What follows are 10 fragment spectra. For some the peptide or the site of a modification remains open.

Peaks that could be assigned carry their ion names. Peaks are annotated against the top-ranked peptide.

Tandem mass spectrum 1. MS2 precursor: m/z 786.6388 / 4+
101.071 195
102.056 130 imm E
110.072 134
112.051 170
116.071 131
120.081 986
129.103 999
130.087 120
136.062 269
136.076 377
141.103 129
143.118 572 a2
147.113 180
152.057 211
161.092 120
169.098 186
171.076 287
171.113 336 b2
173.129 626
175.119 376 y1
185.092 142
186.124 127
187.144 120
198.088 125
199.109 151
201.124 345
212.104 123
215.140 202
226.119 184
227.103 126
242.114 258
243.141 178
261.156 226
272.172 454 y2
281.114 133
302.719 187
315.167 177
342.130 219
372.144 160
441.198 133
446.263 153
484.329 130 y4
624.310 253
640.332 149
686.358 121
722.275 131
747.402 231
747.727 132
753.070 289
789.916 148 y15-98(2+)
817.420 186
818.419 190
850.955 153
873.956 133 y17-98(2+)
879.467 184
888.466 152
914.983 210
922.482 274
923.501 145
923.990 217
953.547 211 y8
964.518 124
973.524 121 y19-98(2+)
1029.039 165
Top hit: AVSSNTVPEDVKAPAS(ph)PSAETAPKEDVLPR via the M+1 peak
Certainty: 20%
Other candidates: AVSSNTVPEDVKAPASPS(ph)AETAPKEDVLPR via the M+1 peak, 5%
Localization is not certain.

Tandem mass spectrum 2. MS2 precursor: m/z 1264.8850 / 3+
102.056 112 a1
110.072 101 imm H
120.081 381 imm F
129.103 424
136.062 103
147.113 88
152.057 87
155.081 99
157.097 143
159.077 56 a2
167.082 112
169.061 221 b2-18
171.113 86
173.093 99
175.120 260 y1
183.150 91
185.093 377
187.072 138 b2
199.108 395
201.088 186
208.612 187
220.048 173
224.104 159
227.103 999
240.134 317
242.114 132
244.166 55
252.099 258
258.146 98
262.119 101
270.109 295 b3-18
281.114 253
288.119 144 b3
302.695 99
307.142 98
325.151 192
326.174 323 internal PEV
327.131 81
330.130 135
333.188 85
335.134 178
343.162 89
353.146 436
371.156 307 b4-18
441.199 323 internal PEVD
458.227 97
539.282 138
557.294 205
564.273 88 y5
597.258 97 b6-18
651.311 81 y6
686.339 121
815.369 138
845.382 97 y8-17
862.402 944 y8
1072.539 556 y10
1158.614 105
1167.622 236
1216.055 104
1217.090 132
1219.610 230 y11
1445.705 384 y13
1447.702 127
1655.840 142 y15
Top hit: EGTTPEVDNSAAATDAEDHGS(ph)PLPEFPIPNSNSSTR via the M+2 peak
Certainty: 60%
Other candidates: EGTTPEVDNS(ph)AAATDAEDHGSPLPEFPIPNSNSSTR via the M+2 peak, 15%; EGTTPEVDNSAAAT(ph)DAEDHGSPLPEFPIPNSNSSTR via the M+2 peak, 10%
Localization is not certain.

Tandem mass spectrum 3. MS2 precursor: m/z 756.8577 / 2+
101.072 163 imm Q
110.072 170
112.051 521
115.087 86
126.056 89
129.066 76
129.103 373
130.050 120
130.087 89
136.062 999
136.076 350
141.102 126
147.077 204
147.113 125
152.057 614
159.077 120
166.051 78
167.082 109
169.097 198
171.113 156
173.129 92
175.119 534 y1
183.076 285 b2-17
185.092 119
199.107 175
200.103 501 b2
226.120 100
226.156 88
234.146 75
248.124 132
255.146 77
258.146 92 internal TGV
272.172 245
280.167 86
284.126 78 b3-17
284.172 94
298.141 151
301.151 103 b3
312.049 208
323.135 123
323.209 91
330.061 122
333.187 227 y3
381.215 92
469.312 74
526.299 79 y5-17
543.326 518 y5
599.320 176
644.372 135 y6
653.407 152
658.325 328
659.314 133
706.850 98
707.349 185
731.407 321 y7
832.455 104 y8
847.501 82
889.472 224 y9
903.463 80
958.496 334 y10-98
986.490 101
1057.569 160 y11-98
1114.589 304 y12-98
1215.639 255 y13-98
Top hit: AQTGVS(ph)GTSTPIGTR
Certainty: 99%

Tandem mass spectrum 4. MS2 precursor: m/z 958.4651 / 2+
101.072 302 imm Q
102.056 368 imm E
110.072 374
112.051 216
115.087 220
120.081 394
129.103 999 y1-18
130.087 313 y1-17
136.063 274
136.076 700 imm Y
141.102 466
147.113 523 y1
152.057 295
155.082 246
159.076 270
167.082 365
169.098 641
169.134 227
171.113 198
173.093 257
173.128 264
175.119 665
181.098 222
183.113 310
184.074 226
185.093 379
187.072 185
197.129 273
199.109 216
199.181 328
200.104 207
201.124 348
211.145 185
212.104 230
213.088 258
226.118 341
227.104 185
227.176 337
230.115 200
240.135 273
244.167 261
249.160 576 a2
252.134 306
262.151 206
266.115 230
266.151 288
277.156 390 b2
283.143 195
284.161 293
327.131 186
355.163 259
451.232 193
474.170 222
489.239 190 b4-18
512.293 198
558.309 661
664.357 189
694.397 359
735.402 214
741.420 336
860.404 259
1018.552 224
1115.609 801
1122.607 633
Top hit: LYETLGVS(ph)PDATEAQLK via the M+1 peak
Certainty: 20%
Other candidates: LYET(ph)LGVSPDATEAQLK via the M+1 peak, 15%; PAGEKENGS(ph)ATPEVPKPK, 10%

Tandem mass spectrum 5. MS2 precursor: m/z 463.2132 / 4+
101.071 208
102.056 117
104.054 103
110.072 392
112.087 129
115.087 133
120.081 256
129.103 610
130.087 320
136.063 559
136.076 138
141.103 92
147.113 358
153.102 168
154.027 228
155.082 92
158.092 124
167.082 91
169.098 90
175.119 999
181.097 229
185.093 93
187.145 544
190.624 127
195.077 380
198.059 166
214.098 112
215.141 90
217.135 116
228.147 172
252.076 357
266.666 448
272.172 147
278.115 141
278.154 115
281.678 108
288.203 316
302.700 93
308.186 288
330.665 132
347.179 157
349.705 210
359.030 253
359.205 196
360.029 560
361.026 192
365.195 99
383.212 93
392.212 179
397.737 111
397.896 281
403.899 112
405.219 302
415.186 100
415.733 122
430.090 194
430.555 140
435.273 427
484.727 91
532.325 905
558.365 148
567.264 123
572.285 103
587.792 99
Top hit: no confident match

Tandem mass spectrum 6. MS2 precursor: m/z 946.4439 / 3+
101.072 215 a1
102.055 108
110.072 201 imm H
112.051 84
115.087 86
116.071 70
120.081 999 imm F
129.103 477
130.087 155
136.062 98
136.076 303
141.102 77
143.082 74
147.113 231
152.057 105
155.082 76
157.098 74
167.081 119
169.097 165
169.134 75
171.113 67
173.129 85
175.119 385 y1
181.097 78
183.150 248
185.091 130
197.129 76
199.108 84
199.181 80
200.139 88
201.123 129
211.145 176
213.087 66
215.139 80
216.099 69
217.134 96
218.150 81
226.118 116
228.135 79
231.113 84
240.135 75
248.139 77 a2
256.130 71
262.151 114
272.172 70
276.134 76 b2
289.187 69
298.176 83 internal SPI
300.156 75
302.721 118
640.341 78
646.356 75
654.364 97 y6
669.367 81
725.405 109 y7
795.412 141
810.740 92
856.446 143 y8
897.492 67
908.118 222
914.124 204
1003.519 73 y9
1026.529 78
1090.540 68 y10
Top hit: QFSVS(ph)PSTFQSPISSSSFMASALAHR
Certainty: 45%
Other candidates: QFSVSPSTFQS(ph)PISSSSFMASALAHR, 10%; QFS(ph)VSPSTFQSPISSSSFMASALAHR, 5%
Localization is not certain.

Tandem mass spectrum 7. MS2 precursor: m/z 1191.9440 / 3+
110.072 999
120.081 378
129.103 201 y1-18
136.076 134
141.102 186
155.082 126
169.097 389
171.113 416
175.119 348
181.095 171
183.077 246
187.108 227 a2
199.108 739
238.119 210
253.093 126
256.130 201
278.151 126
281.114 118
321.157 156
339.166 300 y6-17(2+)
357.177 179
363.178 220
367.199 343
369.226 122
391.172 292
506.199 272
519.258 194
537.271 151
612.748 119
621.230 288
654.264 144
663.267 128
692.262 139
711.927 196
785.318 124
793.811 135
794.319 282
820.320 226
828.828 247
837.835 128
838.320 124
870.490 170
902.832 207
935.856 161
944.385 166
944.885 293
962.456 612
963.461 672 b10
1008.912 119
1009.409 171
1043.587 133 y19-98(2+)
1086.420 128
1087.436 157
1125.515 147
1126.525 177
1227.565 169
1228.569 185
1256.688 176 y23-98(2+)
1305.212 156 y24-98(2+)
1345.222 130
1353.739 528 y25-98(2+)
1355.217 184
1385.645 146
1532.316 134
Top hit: DVPTPASTPPPTEVPETLVQSDNRPRPLVS(ph)PAK via the M+1 peak
Certainty: 50%

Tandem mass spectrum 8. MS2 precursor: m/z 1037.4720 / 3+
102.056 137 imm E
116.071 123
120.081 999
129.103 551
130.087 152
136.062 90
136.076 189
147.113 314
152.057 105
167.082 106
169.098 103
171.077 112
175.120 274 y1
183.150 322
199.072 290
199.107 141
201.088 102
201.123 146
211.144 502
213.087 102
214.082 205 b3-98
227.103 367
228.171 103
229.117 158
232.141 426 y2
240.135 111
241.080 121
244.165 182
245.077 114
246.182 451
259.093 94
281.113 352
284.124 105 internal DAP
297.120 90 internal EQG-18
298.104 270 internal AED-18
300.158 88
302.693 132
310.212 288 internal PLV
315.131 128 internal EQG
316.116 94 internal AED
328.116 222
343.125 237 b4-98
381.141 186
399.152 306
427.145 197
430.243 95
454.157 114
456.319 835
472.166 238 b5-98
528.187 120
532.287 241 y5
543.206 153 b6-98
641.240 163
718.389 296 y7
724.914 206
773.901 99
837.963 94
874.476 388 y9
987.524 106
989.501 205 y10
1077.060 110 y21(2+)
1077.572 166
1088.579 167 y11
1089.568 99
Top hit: S(ph)GSEEAEDAPLVLDEQGNVVDGVSVGKDGR via the M+2 peak
Certainty: 50%
Other candidates: SGS(ph)EEAEDAPLVLDEQGNVVDGVSVGKDGR via the M+2 peak, 35%
Localization is not certain.

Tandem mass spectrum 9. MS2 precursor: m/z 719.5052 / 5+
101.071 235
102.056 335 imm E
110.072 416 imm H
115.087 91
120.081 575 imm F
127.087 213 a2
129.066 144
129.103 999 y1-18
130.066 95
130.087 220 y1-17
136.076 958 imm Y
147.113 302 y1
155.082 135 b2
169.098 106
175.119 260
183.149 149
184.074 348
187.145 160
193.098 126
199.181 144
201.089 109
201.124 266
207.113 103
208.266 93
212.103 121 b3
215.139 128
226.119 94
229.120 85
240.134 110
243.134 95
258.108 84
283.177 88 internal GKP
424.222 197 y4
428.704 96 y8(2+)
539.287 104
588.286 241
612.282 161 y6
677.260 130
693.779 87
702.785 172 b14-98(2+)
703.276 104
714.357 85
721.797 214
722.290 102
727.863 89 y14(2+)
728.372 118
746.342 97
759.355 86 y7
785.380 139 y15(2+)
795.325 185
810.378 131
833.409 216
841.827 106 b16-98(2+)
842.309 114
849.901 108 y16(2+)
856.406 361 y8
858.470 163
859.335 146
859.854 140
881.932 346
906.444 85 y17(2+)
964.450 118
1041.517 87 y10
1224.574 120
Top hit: GPGVHHNFDDS(ph)DSGYDLEDNGNKGKPFGMGGYK via the M+2 peak
Certainty: 55%
Other candidates: GPGVHHNFDDSDS(ph)GYDLEDNGNKGKPFGMGGYK via the M+2 peak, 35%
Localization is not certain.

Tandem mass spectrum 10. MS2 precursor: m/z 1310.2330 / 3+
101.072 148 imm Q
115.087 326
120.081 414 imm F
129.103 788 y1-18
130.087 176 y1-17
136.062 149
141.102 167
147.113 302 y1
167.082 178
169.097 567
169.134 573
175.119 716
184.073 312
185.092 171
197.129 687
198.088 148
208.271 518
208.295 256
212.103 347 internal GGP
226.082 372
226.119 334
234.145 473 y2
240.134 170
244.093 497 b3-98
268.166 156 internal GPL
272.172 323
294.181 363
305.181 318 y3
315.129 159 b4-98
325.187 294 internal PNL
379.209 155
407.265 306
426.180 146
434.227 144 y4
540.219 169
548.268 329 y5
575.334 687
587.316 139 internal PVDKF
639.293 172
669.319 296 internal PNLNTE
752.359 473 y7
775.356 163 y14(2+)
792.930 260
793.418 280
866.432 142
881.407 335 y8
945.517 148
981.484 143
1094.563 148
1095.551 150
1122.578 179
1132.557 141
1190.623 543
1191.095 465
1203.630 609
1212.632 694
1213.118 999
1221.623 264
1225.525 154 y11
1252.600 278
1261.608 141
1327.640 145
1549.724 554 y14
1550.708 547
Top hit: SSS(ph)AGGGGGNVQFGGPLGGS(ph)PVDKFPNLNTEEGFNEASK via the M+2 peak
Certainty: 25%
Other candidates: SS(ph)SAGGGGGNVQFGGPLGGS(ph)PVDKFPNLNTEEGFNEASK via the M+2 peak, 25%; S(ph)SSAGGGGGNVQFGGPLGGS(ph)PVDKFPNLNTEEGFNEASK via the M+2 peak, 20%; S(ph)SSAGGGGGN(deam)VQFGGPLGGS(ph)PVDKFPNLNTEEGFNEASK via the M+1 peak, 10%

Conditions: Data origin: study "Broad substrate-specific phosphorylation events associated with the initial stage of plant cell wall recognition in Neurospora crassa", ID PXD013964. Species sampled: Neurospora crassa. enzyme=trypsin. MS instrument: Q Exactive.